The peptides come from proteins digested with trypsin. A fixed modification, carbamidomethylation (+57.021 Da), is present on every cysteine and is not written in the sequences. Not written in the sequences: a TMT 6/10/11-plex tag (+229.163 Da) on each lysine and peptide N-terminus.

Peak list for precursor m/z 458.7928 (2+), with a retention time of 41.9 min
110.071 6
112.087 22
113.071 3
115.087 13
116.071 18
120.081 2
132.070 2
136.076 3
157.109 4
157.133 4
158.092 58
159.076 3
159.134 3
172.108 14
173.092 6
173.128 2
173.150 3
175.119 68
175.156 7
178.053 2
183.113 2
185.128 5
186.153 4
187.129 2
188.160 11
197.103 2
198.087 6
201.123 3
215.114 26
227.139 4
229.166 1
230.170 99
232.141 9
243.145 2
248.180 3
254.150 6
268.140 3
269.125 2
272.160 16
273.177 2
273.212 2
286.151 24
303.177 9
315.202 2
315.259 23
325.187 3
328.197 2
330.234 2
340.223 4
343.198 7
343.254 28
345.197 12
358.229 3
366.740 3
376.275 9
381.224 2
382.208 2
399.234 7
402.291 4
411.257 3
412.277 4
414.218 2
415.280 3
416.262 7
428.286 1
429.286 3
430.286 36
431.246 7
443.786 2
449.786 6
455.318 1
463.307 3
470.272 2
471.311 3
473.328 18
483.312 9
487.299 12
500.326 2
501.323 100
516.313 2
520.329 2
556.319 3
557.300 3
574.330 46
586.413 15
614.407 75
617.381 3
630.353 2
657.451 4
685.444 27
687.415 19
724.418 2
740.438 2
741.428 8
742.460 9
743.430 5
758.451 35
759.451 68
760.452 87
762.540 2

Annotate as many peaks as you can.
112.087: imm. R-NH3
157.109: y1-H2O
157.133: AL-CO internal
158.092: y1-NH3
159.076: SA internal
175.119: y1
185.128: AL internal
215.114: y2-NH3
230.170: cleaved tag
232.141: y2
254.150: SAL-H2O internal
272.160: SAL internal
286.151: y3-NH3
303.177: y3
315.259: a1
343.198: SALA internal
343.254: b1
399.234: y4-NH3
402.291: a2
412.277: b2-H2O
416.262: y4
430.286: b2
449.786: precursor-H2O^2
470.272: y5-NH3
473.328: a3
483.312: b3-H2O
487.299: y5
501.323: b3
556.319: y6-H2O
557.300: y6-NH3
574.330: y6
586.413: a4
614.407: b4
657.451: a5
685.444: b5
742.460: b6

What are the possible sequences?
LSALAGR
Estimated confidence: confident
Alternative assignments: -

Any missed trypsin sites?
It has none.

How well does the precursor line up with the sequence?
The calculated value is m/z 458.7925, and the resulting error is +0.6 ppm.

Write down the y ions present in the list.
y1, y2, y3, y4, y5 and y6.

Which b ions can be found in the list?
b1, b2, b3, b4, b5 and b6.